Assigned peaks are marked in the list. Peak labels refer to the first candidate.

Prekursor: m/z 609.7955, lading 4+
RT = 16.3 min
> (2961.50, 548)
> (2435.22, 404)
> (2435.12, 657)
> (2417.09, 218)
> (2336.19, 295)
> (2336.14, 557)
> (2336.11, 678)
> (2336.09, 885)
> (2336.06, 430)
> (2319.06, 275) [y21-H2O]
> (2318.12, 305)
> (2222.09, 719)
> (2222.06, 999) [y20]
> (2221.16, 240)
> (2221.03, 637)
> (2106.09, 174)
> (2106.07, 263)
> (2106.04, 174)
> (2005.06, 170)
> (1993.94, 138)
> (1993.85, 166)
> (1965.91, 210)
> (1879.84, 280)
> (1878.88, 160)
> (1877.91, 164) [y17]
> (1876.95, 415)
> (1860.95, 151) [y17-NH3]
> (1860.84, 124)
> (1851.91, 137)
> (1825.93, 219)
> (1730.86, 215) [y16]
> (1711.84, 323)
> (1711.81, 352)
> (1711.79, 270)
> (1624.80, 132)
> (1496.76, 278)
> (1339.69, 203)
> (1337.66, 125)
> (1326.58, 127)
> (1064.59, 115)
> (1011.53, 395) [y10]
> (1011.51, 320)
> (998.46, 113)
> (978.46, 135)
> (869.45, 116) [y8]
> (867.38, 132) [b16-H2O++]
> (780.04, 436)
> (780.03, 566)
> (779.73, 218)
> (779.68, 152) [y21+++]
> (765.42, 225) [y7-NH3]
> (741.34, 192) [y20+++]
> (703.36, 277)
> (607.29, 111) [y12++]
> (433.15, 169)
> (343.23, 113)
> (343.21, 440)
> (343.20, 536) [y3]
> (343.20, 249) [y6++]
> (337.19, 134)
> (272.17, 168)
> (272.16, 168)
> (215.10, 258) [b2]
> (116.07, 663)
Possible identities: {"VDDTQFVRFDSDAASPRGEPRA": "90%"}
PTMs: none | Chemical formula: C103H158N32O37 | Precursor error: +2.6 ppm | Backbone bonds with an ion: 9 of 21 | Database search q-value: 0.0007 | From protein: HLA class I histocompatibility antigen, C alpha chain (HLA-C, P10321) | Protein positions: 52-73 | Taxon: Homo sapiens | Measured neutral mass: 2435.153 Da | Order taken from the database: D3-Q5, V7-D10, S11-D12, S15-P16, R17-E19, P20-A22

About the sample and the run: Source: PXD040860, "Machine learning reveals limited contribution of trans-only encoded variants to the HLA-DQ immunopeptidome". The sample analysed here came from Homo sapiens. Sample preparation did not include digestion with a protease. Spectra from TripleTOF 5600.